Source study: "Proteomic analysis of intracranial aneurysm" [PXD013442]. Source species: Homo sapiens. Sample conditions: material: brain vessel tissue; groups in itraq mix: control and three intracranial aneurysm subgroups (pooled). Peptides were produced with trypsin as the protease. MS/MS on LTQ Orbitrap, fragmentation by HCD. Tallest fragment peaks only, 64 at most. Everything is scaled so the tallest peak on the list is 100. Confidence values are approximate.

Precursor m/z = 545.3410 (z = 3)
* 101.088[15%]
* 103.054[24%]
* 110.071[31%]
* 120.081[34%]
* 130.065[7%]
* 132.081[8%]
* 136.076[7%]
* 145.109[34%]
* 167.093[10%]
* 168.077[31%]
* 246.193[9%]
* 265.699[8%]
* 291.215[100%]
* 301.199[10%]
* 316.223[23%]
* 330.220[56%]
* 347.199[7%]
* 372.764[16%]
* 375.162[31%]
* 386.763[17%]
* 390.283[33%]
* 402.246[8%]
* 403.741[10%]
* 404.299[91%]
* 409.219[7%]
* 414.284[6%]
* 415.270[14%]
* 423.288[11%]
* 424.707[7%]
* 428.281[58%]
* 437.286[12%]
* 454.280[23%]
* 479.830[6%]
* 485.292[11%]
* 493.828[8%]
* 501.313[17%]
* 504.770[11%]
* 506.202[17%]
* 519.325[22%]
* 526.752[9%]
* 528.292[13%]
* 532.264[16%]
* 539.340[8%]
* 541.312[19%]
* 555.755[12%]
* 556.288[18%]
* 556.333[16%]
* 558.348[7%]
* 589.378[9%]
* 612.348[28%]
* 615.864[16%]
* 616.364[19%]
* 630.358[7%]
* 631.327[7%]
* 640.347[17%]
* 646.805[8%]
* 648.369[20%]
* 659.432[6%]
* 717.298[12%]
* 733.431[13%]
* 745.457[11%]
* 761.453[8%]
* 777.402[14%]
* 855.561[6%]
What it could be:
1. (+144.10)-LK(+144.10)ELTLEDLK(+144.10): 99%
PTMs: an iTRAQ 4-plex tag on the N-terminus, an iTRAQ 4-plex tag on K2 and an iTRAQ 4-plex tag on K10; Theoretical neutral mass: 1633.0027 Da; Precursor error: -1.0 ppm; Bond coverage: 8 of 9; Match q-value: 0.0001; Protein match: Monocyte differentiation antigen CD14 (CD14, P08571); Observed mass: 1633.001 Da; Residues the ladder does not order: L1-K2
What each peak is: tag ion at 145.109, b2++ at 265.699, y1 at 291.215, b3++ at 330.220, b4++ at 386.763, internal K(+144.10)E at 402.246, y2 at 404.299, b5-H2O++ at 428.281, b5++ at 437.286, b6++ at 493.828, y3-H2O at 501.313, y3 at 519.325, p-H2O+++ at 539.340, b7++ at 558.348, b8++ at 615.864, b8++ 13C at 616.364, y4-H2O at 630.358, y4 at 648.369, b3 at 659.432, y5 at 761.453, b5-H2O at 855.561